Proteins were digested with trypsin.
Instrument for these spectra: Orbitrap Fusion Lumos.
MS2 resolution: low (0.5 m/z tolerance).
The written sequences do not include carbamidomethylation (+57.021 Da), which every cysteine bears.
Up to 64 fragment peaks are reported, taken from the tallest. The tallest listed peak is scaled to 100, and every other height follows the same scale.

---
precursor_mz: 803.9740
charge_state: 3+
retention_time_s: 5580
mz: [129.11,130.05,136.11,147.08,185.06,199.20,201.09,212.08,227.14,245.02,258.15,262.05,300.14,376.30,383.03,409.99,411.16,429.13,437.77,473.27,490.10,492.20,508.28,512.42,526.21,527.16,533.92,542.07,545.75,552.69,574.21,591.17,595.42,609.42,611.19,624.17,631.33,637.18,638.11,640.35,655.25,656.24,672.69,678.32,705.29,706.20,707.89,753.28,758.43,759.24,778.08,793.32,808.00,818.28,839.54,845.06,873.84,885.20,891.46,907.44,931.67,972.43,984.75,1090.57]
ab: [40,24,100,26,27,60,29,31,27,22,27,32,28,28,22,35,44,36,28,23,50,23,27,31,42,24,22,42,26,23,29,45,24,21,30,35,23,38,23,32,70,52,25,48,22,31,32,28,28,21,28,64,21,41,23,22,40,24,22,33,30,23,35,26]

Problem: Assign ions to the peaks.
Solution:
- 147.08: y1 +K
- 262.05: y2 +D
- 376.30: y3 +N
- 490.10: y4 +N
- 591.17: y5 +T
- 678.32: y6 +S
- 793.32: y7 +D
- 907.44: y8 +N
- 227.14: b2 +LL
- 624.17: b5 +S[+79.9663]DD
- 753.28: b6 +E
- 129.11: y1-H2O
- 245.02: y2-NH3
- 574.21: y5-NH3
- 411.16: b4-H3PO4
- 526.21: b5-H3PO4
- 655.25: b6-H3PO4
- 199.20: a2
- 818.28: b7-H3PO4 or b14-H3PO4++
- 136.11: imm. Y

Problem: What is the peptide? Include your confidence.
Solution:
1. LLS[+79.9663]DDEYEDDNNNDSTNNDK (99%)

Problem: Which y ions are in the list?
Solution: y1, y2, y3, y4, y5, y6, y7 and y8.

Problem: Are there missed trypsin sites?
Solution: Zero.